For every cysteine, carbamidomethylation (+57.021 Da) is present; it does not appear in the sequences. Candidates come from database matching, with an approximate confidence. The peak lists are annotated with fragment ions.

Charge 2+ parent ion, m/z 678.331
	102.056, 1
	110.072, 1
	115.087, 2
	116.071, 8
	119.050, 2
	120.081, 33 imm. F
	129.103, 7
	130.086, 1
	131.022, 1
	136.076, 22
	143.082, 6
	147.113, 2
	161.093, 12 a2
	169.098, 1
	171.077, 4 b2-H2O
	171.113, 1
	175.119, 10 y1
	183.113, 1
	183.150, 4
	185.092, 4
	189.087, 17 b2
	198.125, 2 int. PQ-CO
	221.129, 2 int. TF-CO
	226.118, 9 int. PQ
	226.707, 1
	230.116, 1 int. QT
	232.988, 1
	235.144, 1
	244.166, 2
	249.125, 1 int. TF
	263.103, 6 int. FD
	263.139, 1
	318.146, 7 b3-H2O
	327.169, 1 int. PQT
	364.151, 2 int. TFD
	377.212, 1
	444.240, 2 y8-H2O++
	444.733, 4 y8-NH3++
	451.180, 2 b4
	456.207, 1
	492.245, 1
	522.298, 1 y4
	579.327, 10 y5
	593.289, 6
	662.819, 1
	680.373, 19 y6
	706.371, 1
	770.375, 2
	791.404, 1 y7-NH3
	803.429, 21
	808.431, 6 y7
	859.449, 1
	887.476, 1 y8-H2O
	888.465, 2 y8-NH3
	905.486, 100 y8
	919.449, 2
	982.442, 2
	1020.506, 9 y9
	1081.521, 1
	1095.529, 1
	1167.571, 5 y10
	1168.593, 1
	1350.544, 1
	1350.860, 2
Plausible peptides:
  STFDPQTGTFVR, probability 99%
Theoretical neutral mass: 1354.6517 Da | Backbone bonds with an ion: 8 of 11 | Residues whose order the peaks leave open: S1-T2, T9-V11

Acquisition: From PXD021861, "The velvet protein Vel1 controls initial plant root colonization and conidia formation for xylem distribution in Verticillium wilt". Species of origin: Verticillium dahliae JR2. The protease here was trypsin. Which instrument? Q Exactive HF. Fragment m/z values are singly charged equivalents where a charge could be assigned, and as recorded otherwise.